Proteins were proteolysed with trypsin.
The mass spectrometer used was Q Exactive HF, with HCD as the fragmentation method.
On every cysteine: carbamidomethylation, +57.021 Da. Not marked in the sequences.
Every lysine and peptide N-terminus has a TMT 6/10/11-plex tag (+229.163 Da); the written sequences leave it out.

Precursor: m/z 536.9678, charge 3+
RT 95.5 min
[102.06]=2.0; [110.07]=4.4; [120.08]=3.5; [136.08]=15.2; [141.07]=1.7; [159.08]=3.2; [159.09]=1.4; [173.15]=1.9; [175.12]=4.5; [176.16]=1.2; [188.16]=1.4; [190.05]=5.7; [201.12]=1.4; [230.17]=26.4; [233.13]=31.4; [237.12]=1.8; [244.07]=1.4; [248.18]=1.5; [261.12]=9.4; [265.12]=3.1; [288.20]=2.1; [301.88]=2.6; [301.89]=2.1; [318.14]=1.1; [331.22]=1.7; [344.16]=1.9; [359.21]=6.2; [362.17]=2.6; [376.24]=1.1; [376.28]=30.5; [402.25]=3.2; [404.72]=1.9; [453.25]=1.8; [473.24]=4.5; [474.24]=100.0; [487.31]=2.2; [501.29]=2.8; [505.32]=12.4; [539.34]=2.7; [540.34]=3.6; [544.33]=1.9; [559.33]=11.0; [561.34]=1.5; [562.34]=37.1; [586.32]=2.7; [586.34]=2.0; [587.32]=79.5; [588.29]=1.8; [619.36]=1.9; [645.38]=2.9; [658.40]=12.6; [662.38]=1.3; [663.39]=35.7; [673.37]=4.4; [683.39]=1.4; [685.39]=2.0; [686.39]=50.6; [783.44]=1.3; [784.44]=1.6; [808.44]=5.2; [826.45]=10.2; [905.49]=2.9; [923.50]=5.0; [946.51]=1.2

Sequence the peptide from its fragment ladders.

Since the precursor at m/z 536.9678 has charge 3+, its neutral mass is 1607.882 Da.

The y ions, taken from the C-terminus, build up from water plus a proton (19.018):
y1 376.28: +357.26 = K(+229.16)
y2 505.32: +129.04 = E
y3 562.34: +57.02 = G
y4 663.39: +101.05 = T
y5 826.45: +163.06 = Y
y6 923.50: +97.05 = P
Step from the final y ion to the whole peptide (MH+): 685.39 = an unresolved gap

Beginning at a proton (1.007), read the b ions from the N-terminus:
b1 359.21: +358.20 = E with the terminal +229.16
b2 474.24: +115.03 = D
b3 587.32: +113.08 = L/I
b4 686.39: +99.07 = V
b5 783.44: +97.05 = P
b6 946.51: +163.07 = Y

EDLVPYTGEK matches; calculated mass 1607.881 Da. Caveat: nothing in these steps tells L from I.

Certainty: almost certain, 99%
Ions assigned:
b2 474.24
b3 587.32
b4 686.39
y3 562.34
y4 663.39
internal PY-CO 233.13
y1 376.28
tag ion 230.17
imm. Y 136.08
a4 658.40
y2 505.32
a3 559.33
y5 826.45
internal PY 261.12
b1 359.21
y5-H2O 808.44
y6 923.50
internal TG 159.08
internal YT 265.12
y4-H2O 645.38
y6-H2O 905.49
internal PYT 362.17
y2-H2O 487.31
imm. E 102.06
y3-H2O 544.33
internal PYT-H2O 344.16
y5-H2O 2+ 404.72
y6-H2O 2+ 453.25
internal YT-CO 237.12
a1 331.22
internal TG-H2O 141.07
b5 783.44
b6 946.51